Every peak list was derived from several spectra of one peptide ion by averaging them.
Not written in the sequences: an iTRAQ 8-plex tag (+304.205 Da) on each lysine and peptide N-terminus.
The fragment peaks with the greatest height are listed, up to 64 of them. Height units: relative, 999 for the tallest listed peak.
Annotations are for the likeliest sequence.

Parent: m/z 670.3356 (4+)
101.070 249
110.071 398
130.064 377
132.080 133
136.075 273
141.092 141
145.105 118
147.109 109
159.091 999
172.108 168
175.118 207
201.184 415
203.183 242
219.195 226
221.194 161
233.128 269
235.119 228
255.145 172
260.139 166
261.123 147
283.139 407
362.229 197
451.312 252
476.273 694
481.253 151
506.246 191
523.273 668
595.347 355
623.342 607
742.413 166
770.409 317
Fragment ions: 101.070 [imm(Q)], 110.071 [imm(H)], 136.075 [imm(Y)], 159.091 [imm(W)], 175.118 [y1+], 233.128 [internal PY-CO], 235.119 [internal PH], 261.123 [internal PY], 283.139 [internal PGQ], 362.229 [b1+], 476.273 [b2+], 506.246 [y4-NH3+], 523.273 [y4+], 595.347 [a3+], 623.342 [b3+], 742.413 [a4+], 770.409 [b4+]
Putative IDs: {"GNFFLTWEPGQPYWQPHNR": 0.90}
Share of listed intensity explained: 69%
Bonds covered: 6 of 18
From protein: Photosystem II stability/assembly factor HCF136, chloroplastic (HCF136, O82660)
Protein positions: 267-285
Species: Arabidopsis thaliana

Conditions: The origin of the sample is Arabidopsis thaliana. Tandem mass spectra were obtained by HCD.